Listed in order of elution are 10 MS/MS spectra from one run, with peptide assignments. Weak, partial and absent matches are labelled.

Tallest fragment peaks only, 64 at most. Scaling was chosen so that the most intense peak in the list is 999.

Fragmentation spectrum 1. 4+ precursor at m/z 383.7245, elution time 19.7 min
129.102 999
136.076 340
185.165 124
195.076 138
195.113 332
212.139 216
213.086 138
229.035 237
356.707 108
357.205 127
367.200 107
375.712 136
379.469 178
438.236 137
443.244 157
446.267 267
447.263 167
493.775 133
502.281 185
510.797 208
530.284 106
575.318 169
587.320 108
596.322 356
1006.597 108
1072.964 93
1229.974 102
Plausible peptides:
1. KLVTSKGDKELRTG [highly likely]
Fragment ions:
129.102 999 unassigned
136.076 340 unassigned
185.165 124 unassigned
195.076 138 unassigned
195.113 332 unassigned
212.139 216 unassigned
213.086 138 unassigned
229.035 237 unassigned
356.707 108 unassigned
357.205 127 unassigned
367.200 107 unassigned
375.712 136 unassigned
379.469 178 p-NH3++++
438.236 137 y8++
443.244 157 unassigned
446.267 267 y4
447.263 167 unassigned
493.775 133 y9-NH3++
502.281 185 y9++
510.797 208 unassigned
530.284 106 unassigned
575.318 169 y5
587.320 108 y11-H2O++
596.322 356 y11++
1006.597 108 unassigned
1072.964 93 unassigned
1229.974 102 unassigned

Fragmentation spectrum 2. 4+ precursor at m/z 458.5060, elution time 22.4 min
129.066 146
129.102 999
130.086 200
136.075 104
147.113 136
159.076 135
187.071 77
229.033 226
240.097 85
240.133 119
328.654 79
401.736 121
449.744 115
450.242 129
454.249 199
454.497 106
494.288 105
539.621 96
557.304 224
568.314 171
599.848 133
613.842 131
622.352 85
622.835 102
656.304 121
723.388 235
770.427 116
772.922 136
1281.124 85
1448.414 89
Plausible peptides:
1. KSAVSDKQDRLNQTLK [highly likely]
Fragment ions:
129.066 146 unassigned
129.102 999 y1-H2O
130.086 200 y1-NH3
136.075 104 unassigned
147.113 136 y1
159.076 135 unassigned
187.071 77 unassigned
229.033 226 unassigned
240.097 85 unassigned
240.133 119 unassigned
328.654 79 unassigned
401.736 121 unassigned
449.744 115 unassigned
450.242 129 unassigned
454.249 199 p-NH3++++
454.497 106 p-NH3++++ isotope
494.288 105 y8++
539.621 96 unassigned
557.304 224 unassigned
568.314 171 y15+++
599.848 133 unassigned
613.842 131 y10-NH3++
622.352 85 y10++
622.835 102 unassigned
656.304 121 unassigned
723.388 235 y12++
770.427 116 unassigned
772.922 136 y13++
1281.124 85 unassigned
1448.414 89 unassigned

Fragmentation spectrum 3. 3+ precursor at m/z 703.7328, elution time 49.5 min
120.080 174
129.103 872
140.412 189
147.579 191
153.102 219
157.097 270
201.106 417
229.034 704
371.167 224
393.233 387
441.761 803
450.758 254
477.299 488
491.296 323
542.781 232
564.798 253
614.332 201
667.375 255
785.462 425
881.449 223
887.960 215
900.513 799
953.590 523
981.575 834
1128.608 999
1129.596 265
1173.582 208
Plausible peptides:
1. KSRLQTAPVPMPDLKNVKS [about even]
Fragment ions:
120.080 174 unassigned
129.103 872 unassigned
140.412 189 unassigned
147.579 191 unassigned
153.102 219 unassigned
157.097 270 unassigned
201.106 417 unassigned
229.034 704 unassigned
371.167 224 unassigned
393.233 387 b7++
441.761 803 b8++
450.758 254 y8++
477.299 488 unassigned
491.296 323 b9++
542.781 232 unassigned
564.798 253 y10++
614.332 201 y11++
667.375 255 internal PDLKNV
785.462 425 b7
881.449 223 unassigned
887.960 215 unassigned
900.513 799 y8
953.590 523 a9
981.575 834 b9
1128.608 999 y10
1129.596 265 unassigned
1173.582 208 unassigned

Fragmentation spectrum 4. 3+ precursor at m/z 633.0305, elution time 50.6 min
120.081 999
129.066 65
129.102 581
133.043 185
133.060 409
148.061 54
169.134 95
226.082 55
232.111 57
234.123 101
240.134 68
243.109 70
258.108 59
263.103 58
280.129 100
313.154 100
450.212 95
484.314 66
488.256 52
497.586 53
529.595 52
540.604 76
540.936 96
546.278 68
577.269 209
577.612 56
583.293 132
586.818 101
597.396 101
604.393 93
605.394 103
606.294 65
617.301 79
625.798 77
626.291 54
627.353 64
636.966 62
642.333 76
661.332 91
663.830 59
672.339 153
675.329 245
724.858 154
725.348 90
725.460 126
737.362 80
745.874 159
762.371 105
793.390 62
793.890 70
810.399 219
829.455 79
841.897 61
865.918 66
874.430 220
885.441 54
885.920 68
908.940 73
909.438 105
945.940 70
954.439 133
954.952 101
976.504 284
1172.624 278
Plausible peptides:
1. KELLLQPVTISRNEKE [highly likely]
Fragment ions:
120.081 999 unassigned
129.066 65 unassigned
129.102 581 unassigned
133.043 185 unassigned
133.060 409 unassigned
148.061 54 y1
169.134 95 unassigned
226.082 55 unassigned
232.111 57 unassigned
234.123 101 unassigned
240.134 68 b2-H2O
243.109 70 unassigned
258.108 59 unassigned
263.103 58 unassigned
280.129 100 unassigned
313.154 100 unassigned
450.212 95 unassigned
484.314 66 b4
488.256 52 unassigned
497.586 53 unassigned
529.595 52 unassigned
540.604 76 unassigned
540.936 96 unassigned
546.278 68 unassigned
577.269 209 unassigned
577.612 56 unassigned
583.293 132 unassigned
586.818 101 y10++
597.396 101 b5
604.393 93 unassigned
605.394 103 unassigned
606.294 65 unassigned
617.301 79 unassigned
625.798 77 unassigned
626.291 54 unassigned
627.353 64 p-NH3+++
636.966 62 unassigned
642.333 76 y11-NH3++
661.332 91 unassigned
663.830 59 unassigned
672.339 153 unassigned
675.329 245 y5
724.858 154 unassigned
725.348 90 unassigned
725.460 126 b6
737.362 80 unassigned
745.874 159 unassigned
762.371 105 y6
793.390 62 unassigned
793.890 70 unassigned
810.399 219 unassigned
829.455 79 unassigned
841.897 61 unassigned
865.918 66 unassigned
874.430 220 unassigned
885.441 54 unassigned
885.920 68 unassigned
908.940 73 unassigned
909.438 105 unassigned
945.940 70 unassigned
954.439 133 unassigned
954.952 101 unassigned
976.504 284 y8
1172.624 278 y10

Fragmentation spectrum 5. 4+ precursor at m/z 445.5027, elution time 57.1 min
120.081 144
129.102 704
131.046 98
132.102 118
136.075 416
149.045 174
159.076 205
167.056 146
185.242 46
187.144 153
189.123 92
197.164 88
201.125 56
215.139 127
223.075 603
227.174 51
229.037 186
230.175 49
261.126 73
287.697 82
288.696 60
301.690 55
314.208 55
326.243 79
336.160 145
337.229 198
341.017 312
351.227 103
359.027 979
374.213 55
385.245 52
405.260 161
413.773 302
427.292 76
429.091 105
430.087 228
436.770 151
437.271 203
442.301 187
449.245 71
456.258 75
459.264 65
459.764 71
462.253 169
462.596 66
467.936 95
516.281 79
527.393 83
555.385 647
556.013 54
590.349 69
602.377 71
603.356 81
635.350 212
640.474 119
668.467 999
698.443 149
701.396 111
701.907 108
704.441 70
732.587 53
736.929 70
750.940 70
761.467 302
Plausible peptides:
1. KARFVVTDGGITRVYP [highly likely]
Fragment ions:
120.081 144 F immonium
129.102 704 unassigned
131.046 98 unassigned
132.102 118 unassigned
136.075 416 Y immonium
149.045 174 unassigned
159.076 205 unassigned
167.056 146 unassigned
185.242 46 unassigned
187.144 153 unassigned
189.123 92 unassigned
197.164 88 unassigned
201.125 56 unassigned
215.139 127 unassigned
223.075 603 unassigned
227.174 51 unassigned
229.037 186 unassigned
230.175 49 unassigned
261.126 73 unassigned
287.697 82 unassigned
288.696 60 unassigned
301.690 55 b5++
314.208 55 unassigned
326.243 79 unassigned
336.160 145 unassigned
337.229 198 unassigned
341.017 312 unassigned
351.227 103 b6++
359.027 979 unassigned
374.213 55 unassigned
385.245 52 unassigned
405.260 161 unassigned
413.773 302 unassigned
427.292 76 unassigned
429.091 105 unassigned
430.087 228 unassigned
436.770 151 unassigned
437.271 203 unassigned
442.301 187 unassigned
449.245 71 unassigned
456.258 75 unassigned
459.264 65 b8++
459.764 71 b8++ isotope
462.253 169 unassigned
462.596 66 unassigned
467.936 95 b13+++
516.281 79 b10++
527.393 83 unassigned
555.385 647 unassigned
556.013 54 unassigned
590.349 69 unassigned
602.377 71 b5
603.356 81 unassigned
635.350 212 y5
640.474 119 unassigned
668.467 999 unassigned
698.443 149 unassigned
701.396 111 b13++
701.907 108 unassigned
704.441 70 unassigned
732.587 53 unassigned
736.929 70 unassigned
750.940 70 b14++
761.467 302 unassigned
Further peaks fit a co-eluting peptide: KTLVLLM[+15.9949]G/2 at m/z 445.77, with 223.075 -> y2, 336.160 -> y3, 442.301 -> b4, 449.245 -> y4, 555.385 -> b5, 668.467 -> b6

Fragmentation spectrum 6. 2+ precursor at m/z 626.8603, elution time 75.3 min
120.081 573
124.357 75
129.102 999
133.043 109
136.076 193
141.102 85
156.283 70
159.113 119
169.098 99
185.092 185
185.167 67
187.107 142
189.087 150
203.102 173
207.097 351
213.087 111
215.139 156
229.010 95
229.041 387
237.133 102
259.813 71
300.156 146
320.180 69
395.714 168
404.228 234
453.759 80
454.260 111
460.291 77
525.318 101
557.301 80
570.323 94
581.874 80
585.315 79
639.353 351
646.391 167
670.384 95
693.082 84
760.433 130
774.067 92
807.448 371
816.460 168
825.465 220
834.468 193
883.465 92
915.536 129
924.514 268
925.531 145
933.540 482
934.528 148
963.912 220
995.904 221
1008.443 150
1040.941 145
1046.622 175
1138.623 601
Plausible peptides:
1. KFLASVSTVLTS [highly likely]
Fragment ions:
120.081 573 F immonium
124.357 75 unassigned
129.102 999 unassigned
133.043 109 unassigned
136.076 193 unassigned
141.102 85 unassigned
156.283 70 unassigned
159.113 119 unassigned
169.098 99 unassigned
185.092 185 unassigned
185.167 67 unassigned
187.107 142 unassigned
189.087 150 y2-H2O
203.102 173 unassigned
207.097 351 y2
213.087 111 unassigned
215.139 156 unassigned
229.010 95 unassigned
229.041 387 unassigned
237.133 102 unassigned
259.813 71 unassigned
300.156 146 unassigned
320.180 69 y3
395.714 168 unassigned
404.228 234 unassigned
453.759 80 unassigned
454.260 111 unassigned
460.291 77 b4
525.318 101 unassigned
557.301 80 unassigned
570.323 94 unassigned
581.874 80 unassigned
585.315 79 unassigned
639.353 351 unassigned
646.391 167 b6
670.384 95 unassigned
693.082 84 unassigned
760.433 130 unassigned
774.067 92 unassigned
807.448 371 unassigned
816.460 168 b8-H2O
825.465 220 unassigned
834.468 193 b8
883.465 92 unassigned
915.536 129 b9-H2O
924.514 268 unassigned
925.531 145 unassigned
933.540 482 b9
934.528 148 unassigned
963.912 220 unassigned
995.904 221 unassigned
1008.443 150 unassigned
1040.941 145 unassigned
1046.622 175 b10
1138.623 601 unassigned

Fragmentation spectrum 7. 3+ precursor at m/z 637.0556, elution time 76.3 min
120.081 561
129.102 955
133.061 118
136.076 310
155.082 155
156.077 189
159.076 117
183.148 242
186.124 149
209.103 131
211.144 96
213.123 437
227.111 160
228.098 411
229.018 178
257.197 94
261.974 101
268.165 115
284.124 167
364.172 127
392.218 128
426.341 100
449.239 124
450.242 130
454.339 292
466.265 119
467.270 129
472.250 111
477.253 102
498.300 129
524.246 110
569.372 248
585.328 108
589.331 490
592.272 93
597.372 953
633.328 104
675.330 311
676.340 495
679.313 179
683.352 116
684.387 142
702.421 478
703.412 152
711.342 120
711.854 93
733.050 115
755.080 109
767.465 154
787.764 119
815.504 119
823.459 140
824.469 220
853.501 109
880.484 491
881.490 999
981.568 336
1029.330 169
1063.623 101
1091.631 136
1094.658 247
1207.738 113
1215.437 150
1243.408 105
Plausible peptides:
1. KIIVPNSTAGLIIGKGGATV [about even]
2. KLIVPNSTAGLIIGKGGATV [about even]
The sequence fits with Ile and with Leu.
Fragment ions (top candidate):
120.081 561 unassigned
129.102 955 unassigned
133.061 118 unassigned
136.076 310 unassigned
155.082 155 unassigned
156.077 189 unassigned
159.076 117 unassigned
183.148 242 unassigned
186.124 149 unassigned
209.103 131 unassigned
211.144 96 unassigned
213.123 437 unassigned
227.111 160 unassigned
228.098 411 unassigned
229.018 178 unassigned
257.197 94 unassigned
261.974 101 unassigned
268.165 115 unassigned
284.124 167 unassigned
364.172 127 unassigned
392.218 128 unassigned
426.341 100 a4
449.239 124 unassigned
450.242 130 unassigned
454.339 292 b4
466.265 119 unassigned
467.270 129 unassigned
472.250 111 unassigned
477.253 102 unassigned
498.300 129 unassigned
524.246 110 unassigned
569.372 248 unassigned
585.328 108 unassigned
589.331 490 y7
592.272 93 unassigned
597.372 953 unassigned
633.328 104 unassigned
675.330 311 unassigned
676.340 495 unassigned
679.313 179 unassigned
683.352 116 unassigned
684.387 142 unassigned
702.421 478 y8
703.412 152 unassigned
711.342 120 unassigned
711.854 93 unassigned
733.050 115 unassigned
755.080 109 unassigned
767.465 154 unassigned
787.764 119 unassigned
815.504 119 y9
823.459 140 unassigned
824.469 220 unassigned
853.501 109 b8
880.484 491 unassigned
881.490 999 unassigned
981.568 336 b10
1029.330 169 unassigned
1063.623 101 unassigned
1091.631 136 unassigned
1094.658 247 b11
1207.738 113 b12
1215.437 150 unassigned
1243.408 105 unassigned

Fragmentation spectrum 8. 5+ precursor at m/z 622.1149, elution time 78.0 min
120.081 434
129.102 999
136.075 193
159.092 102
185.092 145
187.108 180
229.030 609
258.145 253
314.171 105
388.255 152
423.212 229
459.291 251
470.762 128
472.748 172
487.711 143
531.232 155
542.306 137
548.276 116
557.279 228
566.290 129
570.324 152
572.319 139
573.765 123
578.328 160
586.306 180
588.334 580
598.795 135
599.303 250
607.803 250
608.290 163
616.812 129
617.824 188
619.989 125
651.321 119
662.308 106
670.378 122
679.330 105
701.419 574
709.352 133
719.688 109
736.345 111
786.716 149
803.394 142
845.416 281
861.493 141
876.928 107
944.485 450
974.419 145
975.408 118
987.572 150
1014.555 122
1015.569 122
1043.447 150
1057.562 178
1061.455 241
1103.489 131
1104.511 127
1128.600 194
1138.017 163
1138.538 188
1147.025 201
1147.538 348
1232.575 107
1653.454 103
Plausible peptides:
1. KYHIQVC[+57.0215]TTTPC[+57.0215]MLRNSDSILEAIQK [highly likely]
Fragment ions:
120.081 434 unassigned
129.102 999 y1-H2O
136.075 193 Y immonium
159.092 102 unassigned
185.092 145 unassigned
187.108 180 unassigned
229.030 609 unassigned
258.145 253 y2-NH3
314.171 105 internal LEA
388.255 152 y3
423.212 229 unassigned
459.291 251 y4
470.762 128 unassigned
472.748 172 unassigned
487.711 143 unassigned
531.232 155 unassigned
542.306 137 b4
548.276 116 unassigned
557.279 228 b9-H2O++
566.290 129 b9++
570.324 152 y5-H2O
572.319 139 unassigned
573.765 123 unassigned
578.328 160 unassigned
586.306 180 unassigned
588.334 580 y5
598.795 135 unassigned
599.303 250 unassigned
607.803 250 b10-H2O++
608.290 163 b10-NH3++
616.812 129 b10++
617.824 188 unassigned
619.989 125 unassigned
651.321 119 unassigned
662.308 106 unassigned
670.378 122 b5
679.330 105 unassigned
701.419 574 y6
709.352 133 unassigned
719.688 109 unassigned
736.345 111 b12-H2O++
786.716 149 unassigned
803.394 142 unassigned
845.416 281 unassigned
861.493 141 unassigned
876.928 107 unassigned
944.485 450 unassigned
974.419 145 unassigned
975.408 118 unassigned
987.572 150 unassigned
1014.555 122 unassigned
1015.569 122 unassigned
1043.447 150 unassigned
1057.562 178 unassigned
1061.455 241 unassigned
1103.489 131 unassigned
1104.511 127 unassigned
1128.600 194 unassigned
1138.017 163 b19-H2O++
1138.538 188 unassigned
1147.025 201 b19++
1147.538 348 unassigned
1232.575 107 unassigned
1653.454 103 unassigned

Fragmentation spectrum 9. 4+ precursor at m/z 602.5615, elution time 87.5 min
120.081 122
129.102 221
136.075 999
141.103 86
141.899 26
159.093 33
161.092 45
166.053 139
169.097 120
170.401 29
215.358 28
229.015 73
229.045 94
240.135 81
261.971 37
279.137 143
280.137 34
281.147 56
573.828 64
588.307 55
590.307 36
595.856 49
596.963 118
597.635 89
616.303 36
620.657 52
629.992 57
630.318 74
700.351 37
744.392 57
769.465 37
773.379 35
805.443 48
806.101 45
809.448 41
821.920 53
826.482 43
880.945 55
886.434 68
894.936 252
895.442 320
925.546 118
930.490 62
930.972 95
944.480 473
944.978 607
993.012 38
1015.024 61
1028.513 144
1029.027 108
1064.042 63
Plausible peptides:
1. KDWWKVEVNDRQGFVPAAYV [highly likely]
Fragment ions:
120.081 122 F immonium
129.102 221 unassigned
136.075 999 Y immonium
141.103 86 internal PA-CO
141.899 26 unassigned
159.093 33 W immonium
161.092 45 unassigned
166.053 139 unassigned
169.097 120 internal PA
170.401 29 unassigned
215.358 28 unassigned
229.015 73 unassigned
229.045 94 unassigned
240.135 81 internal PAA
261.971 37 unassigned
279.137 143 unassigned
280.137 34 unassigned
281.147 56 y2
573.828 64 unassigned
588.307 55 unassigned
590.307 36 unassigned
595.856 49 unassigned
596.963 118 b14+++
597.635 89 unassigned
616.303 36 unassigned
620.657 52 unassigned
629.992 57 b15+++
630.318 74 unassigned
700.351 37 unassigned
744.392 57 b5
769.465 37 unassigned
773.379 35 unassigned
805.443 48 unassigned
806.101 45 unassigned
809.448 41 unassigned
821.920 53 unassigned
826.482 43 unassigned
880.945 55 unassigned
886.434 68 b14-NH3++
894.936 252 b14++
895.442 320 b14++ isotope
925.546 118 unassigned
930.490 62 unassigned
930.972 95 unassigned
944.480 473 b15++
944.978 607 b15++ isotope
993.012 38 b16++
1015.024 61 unassigned
1028.513 144 b17++
1029.027 108 unassigned
1064.042 63 b18++

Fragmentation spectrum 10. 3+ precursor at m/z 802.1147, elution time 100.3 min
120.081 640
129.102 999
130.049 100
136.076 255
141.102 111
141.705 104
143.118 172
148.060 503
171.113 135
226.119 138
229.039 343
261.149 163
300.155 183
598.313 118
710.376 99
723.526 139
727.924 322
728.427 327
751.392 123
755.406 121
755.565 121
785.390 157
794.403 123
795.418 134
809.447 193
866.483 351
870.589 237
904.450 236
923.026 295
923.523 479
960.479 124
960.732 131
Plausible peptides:
1. KIIRVLFPGNSTQYNILEGLE [highly likely]
Fragment ions:
120.081 640 F immonium
129.102 999 unassigned
130.049 100 y1-H2O
136.076 255 Y immonium
141.102 111 unassigned
141.705 104 unassigned
143.118 172 internal GL-CO
148.060 503 y1
171.113 135 internal GL
226.119 138 unassigned
229.039 343 unassigned
261.149 163 y2
300.155 183 y3-H2O
598.313 118 unassigned
710.376 99 unassigned
723.526 139 b6
727.924 322 b13++
728.427 327 b13++ isotope
751.392 123 unassigned
755.406 121 unassigned
755.565 121 unassigned
785.390 157 unassigned
794.403 123 unassigned
795.418 134 unassigned
809.447 193 b14++
866.483 351 b15++
870.589 237 b7
904.450 236 unassigned
923.026 295 b16++
923.523 479 b16++ isotope
960.479 124 unassigned
960.732 131 unassigned

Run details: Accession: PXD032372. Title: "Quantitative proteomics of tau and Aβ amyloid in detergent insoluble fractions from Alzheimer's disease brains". Material from Homo sapiens was analysed. Sample conditions: material: frontal cortex; clinical group: Alzheimer's disease. Protease used: Lys-N. The measurements used Orbitrap Eclipse as the mass spectrometer and HCD for fragmentation.